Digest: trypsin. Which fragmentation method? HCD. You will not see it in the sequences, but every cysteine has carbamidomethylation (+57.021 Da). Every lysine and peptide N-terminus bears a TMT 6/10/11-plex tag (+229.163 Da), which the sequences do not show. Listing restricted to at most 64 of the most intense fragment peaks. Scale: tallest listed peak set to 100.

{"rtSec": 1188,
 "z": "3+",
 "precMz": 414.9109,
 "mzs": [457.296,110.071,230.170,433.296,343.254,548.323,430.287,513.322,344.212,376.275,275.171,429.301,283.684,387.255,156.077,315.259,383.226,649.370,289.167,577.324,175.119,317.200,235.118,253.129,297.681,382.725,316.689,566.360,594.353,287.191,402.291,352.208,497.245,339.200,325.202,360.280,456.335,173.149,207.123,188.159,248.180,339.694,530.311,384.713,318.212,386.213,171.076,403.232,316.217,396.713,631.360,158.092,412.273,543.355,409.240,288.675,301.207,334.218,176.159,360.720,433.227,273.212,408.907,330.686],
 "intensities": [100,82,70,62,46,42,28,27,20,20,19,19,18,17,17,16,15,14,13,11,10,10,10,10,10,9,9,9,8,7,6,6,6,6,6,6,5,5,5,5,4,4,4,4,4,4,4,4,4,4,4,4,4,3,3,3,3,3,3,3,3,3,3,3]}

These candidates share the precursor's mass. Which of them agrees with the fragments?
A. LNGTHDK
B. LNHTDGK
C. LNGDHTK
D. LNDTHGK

Option B. Matched b and y ions by option: 3 for A, 8 for B, 3 for C and 4 for D.

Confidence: confident
Ions assigned: immonium H 110.071, tag ion 230.170, b3-H2O 2+ 288.675, b3-NH3 2+ 289.167, b3 2+ 297.681, a1 315.259, b4-H2O 2+ 339.200, b4-NH3 2+ 339.694, b1 343.254, y1 376.275, y5-H2O 2+ 384.713, b5-H2O 2+ 396.713, p-H2O 3+ 408.907, p-H2O 3+ M+1 409.240, a2 429.301, y2 433.296, b2 457.296, y3-H2O 530.311, y3 548.323, a3 566.360, b3-NH3 577.324, b3 594.353, y4-H2O 631.360, y4 649.370